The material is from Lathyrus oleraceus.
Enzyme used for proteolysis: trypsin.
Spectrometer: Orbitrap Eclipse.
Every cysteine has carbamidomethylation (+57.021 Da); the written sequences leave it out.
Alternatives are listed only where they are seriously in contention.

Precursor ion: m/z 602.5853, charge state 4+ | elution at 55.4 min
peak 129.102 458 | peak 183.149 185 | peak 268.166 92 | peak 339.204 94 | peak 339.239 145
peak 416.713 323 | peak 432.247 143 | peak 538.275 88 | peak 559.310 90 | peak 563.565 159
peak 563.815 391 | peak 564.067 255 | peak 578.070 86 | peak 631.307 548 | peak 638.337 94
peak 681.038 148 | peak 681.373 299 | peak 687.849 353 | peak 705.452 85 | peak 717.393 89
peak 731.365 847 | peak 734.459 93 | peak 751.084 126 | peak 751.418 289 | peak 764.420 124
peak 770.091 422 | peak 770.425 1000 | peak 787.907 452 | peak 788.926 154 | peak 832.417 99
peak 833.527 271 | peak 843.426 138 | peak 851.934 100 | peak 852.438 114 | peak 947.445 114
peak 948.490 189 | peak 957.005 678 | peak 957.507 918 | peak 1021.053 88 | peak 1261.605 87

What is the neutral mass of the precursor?
Using (m/z − 1.00728) × 4, the mass is 2406.312 Da.

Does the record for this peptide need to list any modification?
Modifications to report: none.

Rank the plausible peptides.
VGPLKPLQISLGEKDDREPSTK
Match confidence: confident, 99%

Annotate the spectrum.
770.425	y21(3+) iso1
957.507	y17(2+) iso1
731.365	y13(2+)
957.005	y17(2+)
631.307	y11(2+)
129.102	a2
787.907	y14(2+)
770.091	y21(3+)
563.815	y20(4+) iso1
687.849	y12(2+)
416.713	y7(2+)
681.373	y18(3+) iso1
751.418	y20(3+) iso1
833.527	b8
564.067	y20(4+) iso2
948.490	y17-NH3(2+)
563.565	y20(4+)
681.038	y18(3+)
339.239	internal PLK
432.247	y4
843.426	y15-NH3(2+)
751.084	y20(3+)
852.438	y15(2+) iso1
947.445	y8
851.934	y15(2+)
832.417	y7
638.337	y17(3+)
339.204	internal PLQ
268.166	internal GPL
717.393	y6
538.275	y9(2+)
1021.053	y18(2+)
1261.605	y11